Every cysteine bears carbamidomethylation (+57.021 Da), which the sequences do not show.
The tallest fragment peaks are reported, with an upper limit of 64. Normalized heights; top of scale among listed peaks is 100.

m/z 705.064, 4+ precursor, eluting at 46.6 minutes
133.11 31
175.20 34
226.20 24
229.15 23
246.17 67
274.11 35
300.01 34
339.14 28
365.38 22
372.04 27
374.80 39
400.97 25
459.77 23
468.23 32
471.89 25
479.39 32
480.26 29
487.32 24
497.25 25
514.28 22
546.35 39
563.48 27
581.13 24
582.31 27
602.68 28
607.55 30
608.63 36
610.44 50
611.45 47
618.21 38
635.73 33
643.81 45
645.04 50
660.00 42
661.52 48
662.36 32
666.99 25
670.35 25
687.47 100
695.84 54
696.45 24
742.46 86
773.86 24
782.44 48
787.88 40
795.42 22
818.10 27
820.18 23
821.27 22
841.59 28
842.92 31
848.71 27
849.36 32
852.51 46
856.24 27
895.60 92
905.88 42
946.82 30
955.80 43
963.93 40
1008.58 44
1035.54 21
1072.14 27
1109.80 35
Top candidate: CIECNACVTACKNEHEVPWGINR
Reliability: high
Modified residues: only the fixed ones
Molecular formula: C115H181N37O38S4
Intensity explained: 23%
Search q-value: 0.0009
From protein: Formate dehydrogenase (fdh3B, Q84FZ7)
Species: Methylorubrum extorquens
Order not shown by the fragments: C1-I2, E3-A6, T9-A10, K12-E14, H15-E16, P18-N22
What each peak is:
y1 +R	175.20
y6	742.46
y6^2+	372.04
y7 +V	841.59
y13^2+	820.18
y15^2+ +TA	905.88
y16^2+ +V	955.80
y17^2+ +C	1035.54
b2 +CI	274.11
b11^2+	670.35
b14^2+ +KNE	856.24
y11-H2O^2+	666.99
a1	133.11
a2	246.17

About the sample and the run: Material from Methylorubrum extorquens PA1 was analysed. Recorded for this sample: strain: PA1; material: bacterial cells. Digestion was done with trypsin. Instrument: Orbitrap Fusion; fragmentation: HCD. Expect fragment mass errors of up to 0.5 m/z.